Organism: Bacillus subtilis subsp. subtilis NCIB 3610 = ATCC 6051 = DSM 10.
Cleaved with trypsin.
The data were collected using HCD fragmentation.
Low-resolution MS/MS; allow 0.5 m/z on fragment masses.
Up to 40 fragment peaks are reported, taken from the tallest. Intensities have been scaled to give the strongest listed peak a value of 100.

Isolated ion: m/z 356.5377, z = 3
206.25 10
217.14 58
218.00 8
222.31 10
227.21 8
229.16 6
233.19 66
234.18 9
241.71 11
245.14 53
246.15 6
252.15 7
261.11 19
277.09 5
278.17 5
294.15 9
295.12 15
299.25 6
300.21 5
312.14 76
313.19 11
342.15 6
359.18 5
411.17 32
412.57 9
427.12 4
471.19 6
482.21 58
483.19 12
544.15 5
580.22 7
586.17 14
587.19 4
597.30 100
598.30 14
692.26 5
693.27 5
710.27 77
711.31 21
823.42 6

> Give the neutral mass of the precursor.
1066.591 Da, which is the difference m/z − 1.00728 multiplied by 3.

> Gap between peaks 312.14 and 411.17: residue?
The gap amounts to 99.03; the matching residue is valine (V) at residue mass 99.07.

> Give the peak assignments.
[(312.14, "y2 +HR"), (411.17, "y3 +V"), (206.25, "y3 2+"), (482.21, "y4 +A"), (241.71, "y4 2+"), (597.30, "y5 +D"), (299.25, "y5 2+"), (710.27, "y6 +I"), (823.42, "y7 +I"), (412.57, "y7 2+"), (245.14, "b2 +PF"), (471.19, "b4 +II"), (586.17, "b5 +D"), (295.12, "y2-NH3"), (580.22, "y5-NH3"), (227.21, "b4-H2O 2+"), (217.14, "a2"), (294.15, "y2-H2O or b5 2+"), (483.19, "y4 13C"), (587.19, "b5 13C"), (598.30, "y5 13C"), (711.31, "y6 13C")]

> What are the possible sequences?
1) PFIIDAVHR	99%

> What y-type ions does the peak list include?
y2, y3, y4, y5, y6 and y7.